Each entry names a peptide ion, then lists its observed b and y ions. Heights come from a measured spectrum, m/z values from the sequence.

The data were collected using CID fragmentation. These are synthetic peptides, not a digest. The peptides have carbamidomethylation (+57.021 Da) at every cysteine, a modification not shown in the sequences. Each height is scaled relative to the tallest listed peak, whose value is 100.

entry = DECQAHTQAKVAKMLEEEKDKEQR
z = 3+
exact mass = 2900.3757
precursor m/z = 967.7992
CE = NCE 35
            ProductMz    Relative intensity            annotation
-----------------------------------------------------------------
              303.178                    18                    y2
              405.107                     7                    b3
              432.220                     8                    y3
              533.166                     4                    b4
              560.315                    77                    y4
              585.254                     1                b10^2+
              595.786                     3                 y9^2+
              604.203                    13                    b5
              634.788                     4                b11^2+
              652.328                     6                y10^2+
              670.307                     6                b12^2+
              675.342                    30                    y5
              717.848                    14                y11^2+
              734.354                    10                b13^2+
              741.262                    23                    b6
              781.896                    20                y12^2+
              799.874                    10                b14^2+
              803.437                    27                    y6
              817.414                    17                y13^2+
              842.310                    14                    b7
              856.416                    14                b15^2+
              866.949                    15                y14^2+
              920.938                    13                b16^2+
              930.996                    20                y15^2+
              932.480                    37                    y7
              970.368                     4                    b8
              985.459                     8                b17^2+
             1030.544                    23                y17^2+
             1041.405                    25                    b9
             1049.980                    10                b18^2+
             1061.522                    30                    y8
             1081.068                    82                y18^2+
             1114.028                    27                b19^2+
             1149.597                   100                y19^2+
             1169.500                     8                   b10
             1171.541                    69                b20^2+
             1185.116                    54                y20^2+
             1190.565                    28                    y9
             1235.589                    23                b21^2+
             1249.145                    11                y21^2+
             1268.569                     4                   b11
             1300.110                    37                b22^2+
             1303.649                    28                   y10
             1339.606                     7                   b12
             1364.139                     3                b23^2+
             1434.689                    20                   y11
             1467.701                     4                   b13
             1562.784                     4                   y12
             1633.821                     4                   y13
             1732.890                     1                   y14
END

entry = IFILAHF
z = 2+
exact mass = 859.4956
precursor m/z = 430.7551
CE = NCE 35
            ProductMz    Relative intensity            annotation
-----------------------------------------------------------------
              166.086                     2                    y1
              261.160                    53                    b2
              300.679                     1                 y5^2+
              303.145                     2                    y2
              348.216                     4                 b6^2+
              374.182                    24                    y3
              487.328                    25                    b4
              600.350                   100                    y5
              695.424                     4                    b6
              747.419                     8                    y6
END

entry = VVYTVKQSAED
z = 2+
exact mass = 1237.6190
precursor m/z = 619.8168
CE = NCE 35
            ProductMz    Relative intensity            annotation
-----------------------------------------------------------------
              199.144                    14                    b2
              263.087                    14                    y2
              334.124                    14                    y3
              345.713                     5                 b6^2+
              362.207                     9                    b3
              421.157                     5                    y4
              463.255                    14                    b4
              488.777                    23                 b9^2+
              520.748                    64                 y9^2+
              549.215                     9                    y5
              553.298                   100                b10^2+
              562.324                    45                    b5
              570.283                    14                y10^2+
              677.310                    64                    y6
              690.419                    14                    b6
              776.378                    59                    y7
              818.477                    14                    b7
              877.426                    23                    y8
              905.509                    27                    b8
              976.546                    64                    b9
             1040.490                    59                    y9
END

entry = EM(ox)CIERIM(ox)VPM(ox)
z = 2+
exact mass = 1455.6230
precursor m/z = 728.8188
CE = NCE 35
            ProductMz    Relative intensity            annotation
-----------------------------------------------------------------
              263.106                    84                    y2
              362.174                    15                    y3
              437.116                     3                    b3
              454.222                     7                 y7^2+
              509.210                     8                    y4
              548.235                     4                 b8^2+
              550.200                     2                    b4
              590.780                     1                 y9^2+
              597.769                     9                 b9^2+
              622.294                     4                    y5
              646.296                     9                b10^2+
              664.297                    10                y10^2+
              679.243                     4                    b5
              778.395                     8                    y6
              835.344                     4                    b6
              907.438                     9                    y7
              948.428                    11                    b7
             1020.522                     3                    y8
             1095.463                    16                    b8
             1180.552                     3                    y9
             1194.532                   100                    b9
END

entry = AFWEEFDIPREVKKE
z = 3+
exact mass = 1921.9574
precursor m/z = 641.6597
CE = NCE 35
            ProductMz    Relative intensity            annotation
-----------------------------------------------------------------
              219.113                     3                    b2
              316.684                     2                 y5^2+
              405.192                     2                    b3
              443.261                     8                 y7^2+
              499.803                    14                 y8^2+
              534.235                     2                    b4
              557.317                     8                 y9^2+
              630.851                     4                y10^2+
              632.361                     1                    y5
              663.277                     1                    b5
              695.372                    23                y11^2+
              759.894                    40                y12^2+
              852.933                   100                y13^2+
              888.459                     1                b14^2+
              925.373                     2                    b7
              926.467                     2                y14^2+
              998.599                     1                    y8
             1038.457                     1                    b8
END

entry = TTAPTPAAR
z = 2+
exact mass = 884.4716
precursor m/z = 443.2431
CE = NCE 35
            ProductMz    Relative intensity            annotation
-----------------------------------------------------------------
              175.119                     9                    y1
              203.103                    20                    b2
              258.150                     1                 y5^2+
              274.140                    11                    b3
              306.677                    24                 y6^2+
              342.195                    63                 y7^2+
              371.193                     2                    b4
              392.719                     2                 y8^2+
              414.246                     9                    y4
              472.240                     3                    b5
              515.294                     4                    y5
              612.346                   100                    y6
              683.383                    55                    y7
END

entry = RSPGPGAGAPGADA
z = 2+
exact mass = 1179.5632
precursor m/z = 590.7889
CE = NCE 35
            ProductMz    Relative intensity            annotation
-----------------------------------------------------------------
              205.082                     1                    y2
              244.140                     5                    b2
              341.193                    11                    b3
              398.215                     3                    b4
              424.722                     2                b10^2+
              430.193                    79                    y5
              453.233                     2                b11^2+
              488.752                    20                b12^2+
              501.230                     4                    y6
              546.265                    17                b13^2+
              552.289                     2                    b6
              558.252                     7                    y7
              623.326                    11                    b7
              629.289                     1                    y8
              680.347                     4                    b8
              751.385                   100                    b9
              783.363                     3                   y10
              848.437                     2                   b10
              905.459                     1                   b11
              937.437                    11                   y12
              976.496                     6                   b12
END